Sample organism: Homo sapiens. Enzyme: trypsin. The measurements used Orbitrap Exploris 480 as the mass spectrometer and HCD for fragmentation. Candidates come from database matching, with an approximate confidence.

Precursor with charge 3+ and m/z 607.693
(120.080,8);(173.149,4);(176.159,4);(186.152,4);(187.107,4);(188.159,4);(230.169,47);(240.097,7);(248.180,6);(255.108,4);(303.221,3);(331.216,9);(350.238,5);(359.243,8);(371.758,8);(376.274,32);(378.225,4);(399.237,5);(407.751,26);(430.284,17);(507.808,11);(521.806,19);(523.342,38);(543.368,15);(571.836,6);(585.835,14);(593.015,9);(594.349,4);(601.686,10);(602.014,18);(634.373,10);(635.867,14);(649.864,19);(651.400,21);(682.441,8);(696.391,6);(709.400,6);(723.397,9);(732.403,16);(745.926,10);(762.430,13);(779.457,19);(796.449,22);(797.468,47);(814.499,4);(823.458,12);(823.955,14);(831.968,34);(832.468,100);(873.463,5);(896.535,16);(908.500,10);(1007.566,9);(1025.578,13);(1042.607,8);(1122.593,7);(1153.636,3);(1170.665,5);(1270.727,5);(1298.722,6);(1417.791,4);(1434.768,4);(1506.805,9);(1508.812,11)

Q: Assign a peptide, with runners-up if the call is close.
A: {"[+229.1629]-TVIRDVEQQFK[+229.1629]": "99%"}

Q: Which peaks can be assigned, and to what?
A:
ion	m/z
imm. F	120.08
tag ion	230.17
a1	303.22
b1	331.22
b4^2+	350.24
y1	376.27
b5-NH3^2+	399.24
b5^2+	407.75
b2	430.28
b7^2+	521.81
y2	523.34
b3	543.37
b8^2+	585.84
p-H2O^3+	601.69
p-NH3^3+	602.01
y3-NH3	634.37
b9^2+	649.86
y3	651.40
b4-NH3	682.44
y9^2+	696.39
b10^2+	723.40
y10^2+	745.93
y4-NH3	762.43
y4	779.46
b5-NH3	797.47
b5	814.50
b6-NH3	896.54
y5	908.50
y6	1007.57
b7-NH3	1025.58
b7	1042.61
y7	1122.59
b8-NH3	1153.64
b8	1170.67
a9	1270.73
b9	1298.72

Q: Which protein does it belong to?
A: DNA replication licensing factor MCM6 (MCM6, Q14566), residues 163 to 173.

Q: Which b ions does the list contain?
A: b1, b2, b3, b4, b5, b7, b8, b9 and b10.

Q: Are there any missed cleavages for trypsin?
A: Count: 1. Location: after R4.

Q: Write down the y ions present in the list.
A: y1, y2, y3, y4, y5, y6, y7, y9 and y10.